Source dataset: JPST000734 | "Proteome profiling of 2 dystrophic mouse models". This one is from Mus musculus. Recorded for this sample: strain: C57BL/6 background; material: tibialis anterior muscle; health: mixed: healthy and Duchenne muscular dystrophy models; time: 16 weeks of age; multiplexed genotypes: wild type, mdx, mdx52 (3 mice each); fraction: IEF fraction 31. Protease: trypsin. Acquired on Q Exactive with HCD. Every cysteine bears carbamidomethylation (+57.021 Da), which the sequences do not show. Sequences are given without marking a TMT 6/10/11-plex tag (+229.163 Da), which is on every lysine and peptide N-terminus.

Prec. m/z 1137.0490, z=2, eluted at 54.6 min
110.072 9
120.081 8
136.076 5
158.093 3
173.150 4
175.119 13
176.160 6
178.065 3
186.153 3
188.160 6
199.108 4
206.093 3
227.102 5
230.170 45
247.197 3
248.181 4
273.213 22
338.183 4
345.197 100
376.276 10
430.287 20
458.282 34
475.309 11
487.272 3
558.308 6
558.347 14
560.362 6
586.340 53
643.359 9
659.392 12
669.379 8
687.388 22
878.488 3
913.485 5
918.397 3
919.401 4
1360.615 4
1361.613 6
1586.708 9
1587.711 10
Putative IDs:
- DLQTPESQNLFCCLYR (confidence 0.99)
Modified residues: only the fixed ones | Theoretical neutral mass: 2272.0819 Da | Error: +0.7 ppm | Bonds covered: 8 of 15
Annotated peaks:
ion	m/z
imm F	120.081
imm Y	136.076
y1-17	158.093
y1	175.119
int(TP)	199.108
int(PE)	227.102
intact tag	230.170
y2	338.183
b1	345.197
a2	430.287
b2	458.282
a3	558.347
b3	586.340
a4	659.392
b4-18	669.379
b4	687.388
b6	913.485
y6	918.397
y6 M+1	919.401
y10	1360.615
y10 M+1	1361.613
y12	1586.708
y12 M+1	1587.711